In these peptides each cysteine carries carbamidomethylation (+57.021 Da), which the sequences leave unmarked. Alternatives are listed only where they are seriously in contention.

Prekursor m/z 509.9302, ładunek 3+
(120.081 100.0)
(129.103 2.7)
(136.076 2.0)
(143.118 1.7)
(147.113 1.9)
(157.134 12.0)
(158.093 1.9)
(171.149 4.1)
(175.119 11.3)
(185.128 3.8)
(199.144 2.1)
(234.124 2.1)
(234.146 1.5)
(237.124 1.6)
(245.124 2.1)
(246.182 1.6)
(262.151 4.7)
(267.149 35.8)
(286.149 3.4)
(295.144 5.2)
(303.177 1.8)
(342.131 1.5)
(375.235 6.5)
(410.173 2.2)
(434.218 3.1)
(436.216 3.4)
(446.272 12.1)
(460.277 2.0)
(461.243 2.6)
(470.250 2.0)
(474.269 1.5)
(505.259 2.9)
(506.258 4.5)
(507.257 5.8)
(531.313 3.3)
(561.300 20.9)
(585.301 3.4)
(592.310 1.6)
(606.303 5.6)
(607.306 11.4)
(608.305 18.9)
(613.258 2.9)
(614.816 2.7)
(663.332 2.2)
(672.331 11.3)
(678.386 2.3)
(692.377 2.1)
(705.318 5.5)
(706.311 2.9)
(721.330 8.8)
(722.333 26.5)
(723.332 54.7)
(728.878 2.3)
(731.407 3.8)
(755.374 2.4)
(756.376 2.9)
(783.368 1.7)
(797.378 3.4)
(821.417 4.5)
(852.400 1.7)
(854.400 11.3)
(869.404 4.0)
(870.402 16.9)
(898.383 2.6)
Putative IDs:
* ALDREPDGLDALSR [0.99]
Formula: C63H106N20O24
Calculated mass: 1526.7689 Da
Mass error: -0.1 ppm
Bond coverage: 11 of 13
From protein: Acyl-CoA dehydrogenase (Flavoprotein), adaptive response (Transcription activated by Ada) (aidB, Q0RSL7)
Location: 453-466
Observed mass: 1526.769 Da
Stretches of unproven order: R4-E5, P6-D7
Labelled peaks:
y5: 561.300
y4: 446.272
a2: 157.134
y12^2: 672.331
y1: 175.119
b8: 854.400
y3: 375.235
y11-NH3^2: 606.303
y2: 262.151
b2: 185.128
y7: 731.407
b7: 797.378
b5: 585.301
y11^2: 614.816
y13^2: 728.878
y12-H2O^2: 663.332
y2-NH3: 245.124
y1-NH3: 158.093
EPD internal: 342.131

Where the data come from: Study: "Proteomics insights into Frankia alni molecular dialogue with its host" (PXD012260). Species: Frankia alni ACN14a. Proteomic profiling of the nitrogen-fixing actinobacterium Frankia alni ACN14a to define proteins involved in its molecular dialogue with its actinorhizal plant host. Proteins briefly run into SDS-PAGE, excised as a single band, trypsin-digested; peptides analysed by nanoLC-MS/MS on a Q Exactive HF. Sample details: strain: ACN14a. Proteins were proteolysed with trypsin.